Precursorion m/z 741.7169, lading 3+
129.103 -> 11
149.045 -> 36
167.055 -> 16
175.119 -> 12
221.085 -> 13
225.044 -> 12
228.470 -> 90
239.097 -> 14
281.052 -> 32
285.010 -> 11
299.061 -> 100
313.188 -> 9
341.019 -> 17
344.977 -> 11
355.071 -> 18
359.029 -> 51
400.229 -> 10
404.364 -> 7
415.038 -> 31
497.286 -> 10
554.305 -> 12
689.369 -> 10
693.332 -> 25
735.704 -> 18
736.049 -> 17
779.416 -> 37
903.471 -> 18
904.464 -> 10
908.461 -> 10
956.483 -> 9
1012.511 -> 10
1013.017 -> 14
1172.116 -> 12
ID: QALSTETGKGKDVEPQGPPAGR
Probability correct: 0.90
Modifications: none; Molecular formula: C93H155N29O34; Precursor error: -0.1 ppm; Explained intensity: 20%; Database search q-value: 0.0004; Protein match: WD repeat-containing protein 25 (WDR25, Q64LD2); Location: 185-206; Organism: Homo sapiens; Measured neutral mass: 2222.129 Da; Residues whose order the peaks leave open: Q1-L3, S4-V13, P15-Q16, P19-G21
Peaks accounted for: y(1) = 175.12; b(3) = 313.19; y(4) = 400.23; y(5) = 497.29; y(6) = 554.31; prec-18^3+ = 735.70; prec-17^3+ = 736.05; y(8) = 779.42; y(9) = 908.46; b(10)-17 = 956.48

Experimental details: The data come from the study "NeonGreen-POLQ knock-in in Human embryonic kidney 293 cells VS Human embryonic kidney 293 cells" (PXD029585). Sample species: Homo sapiens. Experimental condition: strain: HEK-293T; material: nuclear extract; extract: mNeonGreen-Trap immunoprecipitation. Proteolysis was carried out with trypsin. Spectra were acquired by HCD fragmentation; the instrument was Orbitrap Exploris 480.